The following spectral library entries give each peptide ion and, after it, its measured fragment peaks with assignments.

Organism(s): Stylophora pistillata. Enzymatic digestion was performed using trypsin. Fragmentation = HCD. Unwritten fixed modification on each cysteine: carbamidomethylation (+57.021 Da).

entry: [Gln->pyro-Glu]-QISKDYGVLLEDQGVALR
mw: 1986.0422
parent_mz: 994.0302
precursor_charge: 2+
Ion m/z	RA	label
120.081	32
129.102	77
136.075	19	Y immonium
147.113	17
175.119	31	y1
187.144	14
197.129	11	a2
199.107	12
201.123	17	int IS
215.139	19
216.134	27	int SK
226.119	15
227.102	13
228.135	11	int GVA
229.119	14
258.145	13
303.404	58
316.150	21
325.187	14
356.145	12
359.242	15	y3
371.230	16
387.187	20
463.251	12
534.256	14
537.269	16	b5-H2O
555.277	57	b5
643.388	46	y6
690.345	12	a6
698.369	16
704.385	12
718.342	21	b6
745.348	12
758.416	25	y7
838.446	14	y15^2+
846.438	18	a8
867.456	14
874.431	16	b8
887.457	50	y8
947.468	12
948.471	13
985.005	24
985.522	24	prec-NH3^2+
987.507	13	b9
1000.540	63	y9
1001.529	13
1071.568	26
1077.524	13
1113.627	100	y10
1199.598	16
1212.696	19	y11
1224.598	26
1246.568	11
1269.713	71	y12
1335.674	11
1344.667	14	b12
1352.634	14
1353.636	31
1386.676	12
1395.724	33
1432.773	46	y13
1433.796	20
1452.688	22
1547.795	36	y14
END
Estimated probability: 99%

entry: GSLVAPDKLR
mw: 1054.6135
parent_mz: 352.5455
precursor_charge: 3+
Ion m/z	RA	label
120.081	100
129.102	81
130.086	10
136.076	8
141.102	6
143.118	24
145.061	13	b2
147.113	17
157.061	9
157.134	15
169.097	5
171.113	13
173.056	13
173.129	33
175.119	22	y1
183.113	6
185.129	6
185.165	23
201.123	16
203.067	6
213.160	16
219.150	20
223.107	6
229.119	3
229.154	11
240.134	10	b3-H2O
242.186	7
244.092	29
275.208	6
288.203	7	y2
293.700	6
294.179	5
303.178	7
303.397	15
314.692	79	y5^2+
318.094	12
321.026	3
322.026	6
350.210	40	y6^2+
357.697	3
366.211	19
399.745	11	y7^2+
400.194	19
414.273	7
416.298	17	y3
422.752	14
440.285	6
480.265	13
482.309	8
499.321	3
513.276	5
520.327	19
531.327	20	y4
535.295	4
537.781	16
543.315	11
568.380	8
581.296	20
586.393	37
591.361	13
603.321	36
628.379	52	y5
699.407	25	y6
731.414	10
END
Estimated probability: 99%

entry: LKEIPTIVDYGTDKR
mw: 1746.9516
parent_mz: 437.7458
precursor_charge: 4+
Ion m/z	RA	label
120.081	100
129.102	78
130.065	8
130.086	10
136.076	51	Y immonium
143.118	30
147.113	19
169.097	8
171.113	41
175.119	44	y1
183.112	22
185.165	16
187.107	8
187.144	14
197.128	12
201.123	13
204.134	11
215.102	9
215.139	18
233.164	15
242.186	9	b2
251.103	16
261.159	10
274.186	11
290.146	10
301.187	34
303.214	55	y2
318.707	17
357.212	8
370.191	43	y6^2+
371.232	18	b3
372.226	15
375.251	16
387.269	18
399.224	14
403.231	23
409.217	8
427.703	36	y7^2+
433.243	8	prec-H2O^4+
433.492	9	prec-NH3^4+
477.238	43	y8^2+
484.312	15	b4
501.280	9	y4-H2O
501.775	8
504.279	10
516.316	24
519.287	9	y4
534.279	8
548.352	12
550.296	24
569.327	8
576.310	41	y5
589.295	21
605.377	50
613.367	18
633.323	8
664.403	10	b6-H2O
682.412	12	b6
704.445	52
739.372	29	y6
760.433	8
775.484	21
854.401	40	y7
953.471	14	y8
END
Estimated probability: 99%

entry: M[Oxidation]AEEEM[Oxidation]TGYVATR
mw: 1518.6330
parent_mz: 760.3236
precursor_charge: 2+
Ion m/z	RA	label
126.931	7
127.086	7
129.102	14
130.086	6
143.081	3
147.113	11
155.082	8	b2-CH4SO
171.077	3
175.118	10	y1
188.103	14
191.085	20	a2
198.085	15
216.098	52
219.080	31	b2
256.095	3
259.092	3
276.164	9	y2
283.176	5
284.123	8	b3-CH4SO
285.155	3
311.172	16
327.201	8
329.181	9
347.204	22	y3
348.122	21	b3
387.189	4
446.271	12	y4
477.166	3	b4
519.239	3
520.243	7
595.311	7
595.812	31
596.313	51
609.335	7	y5
652.354	7
652.855	25
666.359	21	y6
734.375	4
751.397	15
751.890	23
767.400	20	y7
786.410	6
850.438	9	y8-CH4SO
863.423	6
864.420	7
914.445	15	y8
979.482	10	y9-CH4SO
991.504	4
992.514	4
1043.484	16	y9
1044.504	10
1093.575	5
1108.515	13
1115.576	4
1172.534	19	y10
1173.579	14
1189.617	22
1190.619	68
1191.620	100
1237.572	11	y11-CH4SO
1283.560	4	y11-H2O
1301.554	8	y11
1304.682	4
1373.655	3
END
Estimated probability: 99%

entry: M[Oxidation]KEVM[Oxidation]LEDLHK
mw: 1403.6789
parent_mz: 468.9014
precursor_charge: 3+
Ion m/z	RA	label
120.081	47
127.190	7
129.102	100	y1-H2O
130.086	26	y1-NH3
136.076	17
139.087	6
147.113	45	y1
156.077	8
157.134	6
159.092	6
170.061	8
173.128	6
175.120	22
183.113	6
197.129	6
201.123	13
212.139	6	b2-CH4SO
221.129	20
238.629	12
243.133	7
251.149	17
257.639	6
262.148	68
266.162	21	y2-H2O
276.136	7	b2
276.167	8
284.171	34	y2
294.147	60
303.376	17
303.419	59
312.159	6	y5-H2O^2+
318.689	6
326.145	18	b5^2+
336.691	15
366.177	15	int DLH
383.208	6
397.256	28	y3
420.231	20
426.234	21
432.548	5
440.250	6	b4-CH4SO
441.565	18
447.567	48	prec-CH4SO^3+
451.228	5	y7^2+
472.725	7
495.221	13	int EDLH
504.250	40	b4
506.220	6
512.282	61	y4
523.284	8
529.263	5
556.278	12	y9-H2O^2+
579.814	8
587.285	24	b5-CH4SO
605.308	5
608.303	7
623.316	39	y5-H2O
641.325	59	y5
651.284	29	b5
671.351	14
700.375	7
736.397	12	y6-H2O
754.410	65	y6
764.372	8	b6
END
Estimated probability: 99%

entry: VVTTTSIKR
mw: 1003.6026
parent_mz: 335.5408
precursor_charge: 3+
Ion m/z	RA	label
120.081	46
129.066	7
129.102	100
130.086	35
136.075	45
143.117	7
147.113	31
157.096	11
159.076	7
171.113	8
171.149	57	a2
173.092	7
173.128	23
175.106	12
175.121	43	y1
183.149	8
185.091	10
187.144	22
191.118	9
197.128	11
199.145	11	b2
199.180	29
201.123	18
203.102	17
203.121	13
215.139	8
224.997	8
226.154	8
240.134	12
244.165	32
272.171	12
288.203	18
293.686	10	y5-H2O^2+
302.691	19	y5^2+
303.178	12
303.403	8
309.162	6
322.024	18
331.198	7
338.175	7
339.203	7
353.216	22	y6^2+
360.237	6
372.721	14
377.216	14
385.728	10
386.721	6
387.221	8
403.739	31	y7^2+
408.733	8
416.299	8	y3
417.246	6
418.198	8
421.740	7
444.282	22
451.251	7
503.329	28	y4
514.310	8
547.244	10
557.371	12
604.376	71	y5
675.349	13
705.423	31	y6
806.476	9	y7
END
Estimated probability: 98%